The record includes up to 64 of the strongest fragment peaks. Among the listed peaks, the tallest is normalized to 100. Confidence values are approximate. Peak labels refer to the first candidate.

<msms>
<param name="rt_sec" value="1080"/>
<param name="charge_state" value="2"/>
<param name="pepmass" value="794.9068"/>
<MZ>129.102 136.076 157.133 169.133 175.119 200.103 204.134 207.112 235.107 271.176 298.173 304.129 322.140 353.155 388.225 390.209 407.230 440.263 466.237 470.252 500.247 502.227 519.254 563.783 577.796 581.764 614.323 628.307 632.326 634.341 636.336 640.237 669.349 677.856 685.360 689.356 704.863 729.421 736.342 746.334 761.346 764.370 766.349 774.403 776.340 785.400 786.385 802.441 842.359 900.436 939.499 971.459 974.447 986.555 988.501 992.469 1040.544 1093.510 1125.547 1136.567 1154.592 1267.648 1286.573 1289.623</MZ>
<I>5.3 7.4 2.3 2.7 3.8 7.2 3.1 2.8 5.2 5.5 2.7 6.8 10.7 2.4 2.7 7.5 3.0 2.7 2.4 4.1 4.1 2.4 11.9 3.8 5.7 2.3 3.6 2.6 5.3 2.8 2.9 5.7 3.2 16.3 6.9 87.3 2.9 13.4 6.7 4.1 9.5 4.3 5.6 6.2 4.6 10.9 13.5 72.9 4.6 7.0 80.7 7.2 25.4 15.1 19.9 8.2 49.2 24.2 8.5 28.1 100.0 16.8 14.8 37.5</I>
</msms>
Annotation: 175.119 y1 +R, 390.209 y3 +QS, 519.254 y4 +E, 689.356 y6 +GI, 802.441 y7 +L, 939.499 y8 +H, 470.252 y8(2+), 1040.544 y9 +T, 1154.592 y10 +N, 577.796 y10(2+), 634.341 y11(2+) +I, 677.856 y12(2+) +S, 235.107 b2 +YA, 322.140 b3 +S, 502.227 y4-17, 614.323 y5-18, 669.349 y12-17(2+), 704.863 y13-17(2+), 304.129 b3-18, 207.112 a2, 786.385 parent-17(2+), 353.155 internal-NTH, 466.237 internal-INTH, 136.076 imm(Y)
Rank 1: YASINTHLGIEQSR, probability 0.99
PTMs: none; Chemical formula: C68H109N21O23; Monoisotopic mass: 1587.8005 Da; Error: -0.9 ppm; Matched intensity: 59%; Backbone bonds with an ion: 10 of 13; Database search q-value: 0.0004; From protein: non-specific serine/threonine protein kinase (PPAR00522_LOCUS7759, A0A7S0UWP0); Protein positions: 181-194; Stretches of unproven order: Y1-A2, G9-I10, Q12-S13

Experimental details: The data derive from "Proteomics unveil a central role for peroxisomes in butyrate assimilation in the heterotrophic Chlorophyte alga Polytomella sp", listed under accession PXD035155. This one is from Polytomella sp. SAG 198.80. Experimental condition: strain: SAG 198.80; material: cells; medium: HAP medium with acetate (1 gC/L); time: exponential growth phase. Digestion was done with trypsin. Note that the instrument was Q Exactive HF.